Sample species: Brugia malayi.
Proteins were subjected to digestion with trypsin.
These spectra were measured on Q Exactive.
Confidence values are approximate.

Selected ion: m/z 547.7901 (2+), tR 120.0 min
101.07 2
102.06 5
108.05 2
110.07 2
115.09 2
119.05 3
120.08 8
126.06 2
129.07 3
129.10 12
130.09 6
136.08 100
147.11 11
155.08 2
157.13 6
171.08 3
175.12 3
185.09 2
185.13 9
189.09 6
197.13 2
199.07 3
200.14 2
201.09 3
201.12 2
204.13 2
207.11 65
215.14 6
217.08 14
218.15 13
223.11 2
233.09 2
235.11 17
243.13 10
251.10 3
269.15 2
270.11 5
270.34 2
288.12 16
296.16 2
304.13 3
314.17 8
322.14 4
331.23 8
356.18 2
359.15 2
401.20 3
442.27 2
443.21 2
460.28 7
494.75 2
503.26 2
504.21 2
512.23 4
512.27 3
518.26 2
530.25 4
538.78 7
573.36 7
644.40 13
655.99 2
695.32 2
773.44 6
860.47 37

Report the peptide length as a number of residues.
10 residues long.

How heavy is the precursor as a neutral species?
First m/z − 1.00728, then × 2: 1093.566 Da.

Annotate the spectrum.
m/z 102.06: imm. E
m/z 129.10: y1-H2O
m/z 130.09: y1-NH3
m/z 136.08: imm. Y
m/z 147.11: y1
m/z 157.13: int(AL-CO)
m/z 185.13: int(AL)
m/z 189.09: int(SE-CO)
m/z 199.07: int(SE-H2O)
m/z 200.14: y2-H2O
m/z 201.09: int(EA)
m/z 201.12: y2-NH3
m/z 207.11: a2
m/z 215.14: int(LE-CO)
m/z 217.08: int(SE)
m/z 218.15: y2
m/z 223.11: int(YS-CO)
m/z 233.09: int(YS-H2O)
m/z 235.11: b2
m/z 243.13: int(LE)
m/z 251.10: int(YS)
m/z 270.11: int(SEA-H2O)
m/z 288.12: int(SEA)
m/z 296.16: int(EAL-H2O)
m/z 304.13: b3-H2O
m/z 314.17: int(EAL)
m/z 322.14: b3
m/z 331.23: y3
m/z 401.20: int(SEAL)
m/z 442.27: y4-H2O
m/z 443.21: int(EALE)
m/z 460.28: y4
m/z 504.21: b5-H2O
m/z 512.27: y9²⁺
m/z 538.78: precursor-H2O²⁺
m/z 573.36: y5
m/z 644.40: y6
m/z 773.44: y7
m/z 860.47: y8

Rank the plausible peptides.
  AYSEALEIAK [99%]

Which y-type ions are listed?
y1, y2, y3, y4, y5, y6, y7, y8 and y9.

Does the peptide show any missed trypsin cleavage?
Missed cleavages: none.

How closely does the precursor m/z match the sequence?
The theoretical value, m/z 547.7900, yields a relative error of +0.1 ppm.

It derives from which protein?
14-3-3-like protein 2, putative (bma-ftt-2.1, A0A0K0JZS8), residues 225 to 234; the same sequence is also encoded elsewhere (other genes: 1).